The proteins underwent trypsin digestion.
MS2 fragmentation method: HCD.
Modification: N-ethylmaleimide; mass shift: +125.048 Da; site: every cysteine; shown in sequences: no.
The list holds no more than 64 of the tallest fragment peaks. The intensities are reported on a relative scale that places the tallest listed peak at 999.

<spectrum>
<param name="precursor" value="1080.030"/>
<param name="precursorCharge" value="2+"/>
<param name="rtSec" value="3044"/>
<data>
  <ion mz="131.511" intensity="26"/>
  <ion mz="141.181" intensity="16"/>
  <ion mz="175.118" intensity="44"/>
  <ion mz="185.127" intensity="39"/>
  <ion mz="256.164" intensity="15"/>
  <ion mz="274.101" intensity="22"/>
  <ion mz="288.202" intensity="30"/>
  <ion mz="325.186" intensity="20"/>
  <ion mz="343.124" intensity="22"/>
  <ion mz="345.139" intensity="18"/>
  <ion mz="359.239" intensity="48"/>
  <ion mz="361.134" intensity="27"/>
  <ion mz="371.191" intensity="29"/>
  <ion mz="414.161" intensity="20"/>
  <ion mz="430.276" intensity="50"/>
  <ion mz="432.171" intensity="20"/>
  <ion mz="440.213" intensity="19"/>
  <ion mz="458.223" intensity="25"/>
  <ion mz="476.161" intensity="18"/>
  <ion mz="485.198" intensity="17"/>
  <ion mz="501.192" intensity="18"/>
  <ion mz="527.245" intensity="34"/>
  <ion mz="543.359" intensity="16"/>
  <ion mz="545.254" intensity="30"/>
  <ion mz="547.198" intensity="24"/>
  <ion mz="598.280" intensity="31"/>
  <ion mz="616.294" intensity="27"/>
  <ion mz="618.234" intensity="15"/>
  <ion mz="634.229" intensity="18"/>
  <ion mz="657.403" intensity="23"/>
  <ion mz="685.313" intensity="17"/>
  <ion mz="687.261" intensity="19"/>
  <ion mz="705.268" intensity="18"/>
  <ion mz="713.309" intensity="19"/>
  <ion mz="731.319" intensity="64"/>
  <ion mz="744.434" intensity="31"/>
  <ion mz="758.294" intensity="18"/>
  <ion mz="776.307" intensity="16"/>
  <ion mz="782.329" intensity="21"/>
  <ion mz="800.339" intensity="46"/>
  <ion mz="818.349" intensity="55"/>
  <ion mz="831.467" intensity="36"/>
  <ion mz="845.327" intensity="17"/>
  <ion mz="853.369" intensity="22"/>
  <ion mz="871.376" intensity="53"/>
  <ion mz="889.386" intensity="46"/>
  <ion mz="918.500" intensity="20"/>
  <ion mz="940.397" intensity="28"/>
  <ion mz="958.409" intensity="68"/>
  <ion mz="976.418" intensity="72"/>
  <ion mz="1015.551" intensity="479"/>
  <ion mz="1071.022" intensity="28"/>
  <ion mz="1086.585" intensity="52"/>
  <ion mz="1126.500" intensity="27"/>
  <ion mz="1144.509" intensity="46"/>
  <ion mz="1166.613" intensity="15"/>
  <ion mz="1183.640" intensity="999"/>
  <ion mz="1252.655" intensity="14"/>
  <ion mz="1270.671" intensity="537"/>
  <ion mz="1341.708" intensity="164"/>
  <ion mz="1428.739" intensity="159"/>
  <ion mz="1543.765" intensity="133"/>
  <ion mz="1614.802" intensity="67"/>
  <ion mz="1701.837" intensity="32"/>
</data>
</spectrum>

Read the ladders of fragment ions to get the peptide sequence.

Precursor: m/z 1080.030; charge: 2+; neutral mass: 2158.045 Da.

y series, read from the C-terminus, beginning at water plus a proton (19.018):
y1 175.118: +156.100 = R
y2 288.202: +113.084 = L/I
y3 359.239: +71.037 = A
y4 430.276: +71.037 = A
y5 543.359: +113.083 = L/I
y6 657.403: +114.044 = N
y7 744.434: +87.031 = S
y8 831.467: +87.033 = S
y9 918.500: +87.033 = S
y10 1015.551: +97.051 = P
y11 1086.585: +71.034 = A
y12 1183.640: +97.055 = P
y13 1270.671: +87.031 = S
y14 1341.708: +71.037 = A
y15 1428.739: +87.031 = S
y16 1543.765: +115.026 = D
y17 1614.802: +71.037 = A
y18 1701.837: +87.035 = S
Remaining mass between the last y ion and MH+: 457.22 = a gap, not read here

b series | from N-terminus | start H+ (1.007):
b2 185.127: +184.120 = a gap that could be A + L/I
b3 256.164: +71.037 = A
b4 371.191: +115.027 = D
b5 458.223: +87.032 = S
b6 545.254: +87.031 = S
b7 616.294: +71.040 = A
b8 731.319: +115.025 = D
b9 818.349: +87.030 = S
b10 889.386: +71.037 = A
b11 976.418: +87.032 = S
b13 1144.509: +168.091 = a gap that could be A + P

The steps fix <gap 184.120>ADSSADSASPAPSSSNLAALR, where a mass stands for residues that they leave open. Each L may be isoleucine.

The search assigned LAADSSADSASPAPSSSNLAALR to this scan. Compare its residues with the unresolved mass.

184.120 = LA (calculated 184.121)
The whole peptide comes to 2158.050 Da, against 2158.045 measured.

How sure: very strong, 99%
Matched peaks: y1 (175.118), y2 (288.202), y3 (359.239), y4 (430.276), y5 (543.359), y6 (657.403), y7 (744.434), y8 (831.467), y9 (918.500), y10 (1015.551), y11 (1086.585), y12 (1183.640), y13 (1270.671), y14 (1341.708), y15 (1428.739), y16 (1543.765), y17 (1614.802), y18 (1701.837), b2 (185.127), b3 (256.164), b4 (371.191), b5 (458.223), b6 (545.254), b7 (616.294), b8 (731.319), b9 (818.349), b10 (889.386), b11 (976.418), b13 (1144.509), y12-NH3 (1166.613), y13-H2O (1252.655), b5-H2O (440.213), b6-H2O (527.245), b7-H2O (598.280), b8-H2O (713.309), b9-H2O (800.339), b10-H2O (871.376), b11-H2O (958.409), b13-H2O (1126.500), precursor-H2O²⁺ (1071.022), internal ADS (274.101), internal AADS (345.139), internal ADSS (361.134)